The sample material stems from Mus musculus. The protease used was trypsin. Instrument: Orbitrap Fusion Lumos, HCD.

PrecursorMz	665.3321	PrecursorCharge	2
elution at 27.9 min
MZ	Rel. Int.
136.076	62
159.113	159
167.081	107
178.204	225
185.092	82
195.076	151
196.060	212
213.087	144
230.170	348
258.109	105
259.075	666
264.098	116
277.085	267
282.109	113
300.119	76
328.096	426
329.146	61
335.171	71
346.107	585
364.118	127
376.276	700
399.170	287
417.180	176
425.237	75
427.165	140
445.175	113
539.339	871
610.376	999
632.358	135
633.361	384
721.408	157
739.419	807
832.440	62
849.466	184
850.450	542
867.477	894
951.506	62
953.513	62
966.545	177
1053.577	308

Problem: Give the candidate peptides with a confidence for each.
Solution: EM[Oxidation]SVQEAYK[TMT6plex]
Estimated confidence: 99%

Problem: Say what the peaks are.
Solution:
610.376: y3
867.477: y5
539.339: y2
739.419: y4
376.276: y1
259.075: b2-H2O
346.107: b3-H2O
850.450: y5-NH3
230.170: cleaved tag
1053.577: y7
277.085: b2
849.466: y5-H2O
966.545: y6
721.408: y4-H2O
213.087: b2-CH4SO
364.118: b3
445.175: b4-H2O
258.109: internal QE
300.119: b3-CH4SO
425.237: y5-H2O++
136.076: imm(Y)
329.146: internal QEA

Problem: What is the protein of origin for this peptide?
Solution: Desmoplakin (Dsp, E9Q557), residues 2488 to 2496.

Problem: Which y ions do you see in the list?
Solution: y1, y2, y3, y4, y5, y6 and y7.

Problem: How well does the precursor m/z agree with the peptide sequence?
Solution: The theoretical value, m/z 665.3315, yields a relative error of +0.9 ppm.

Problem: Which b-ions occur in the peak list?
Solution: b2 and b3.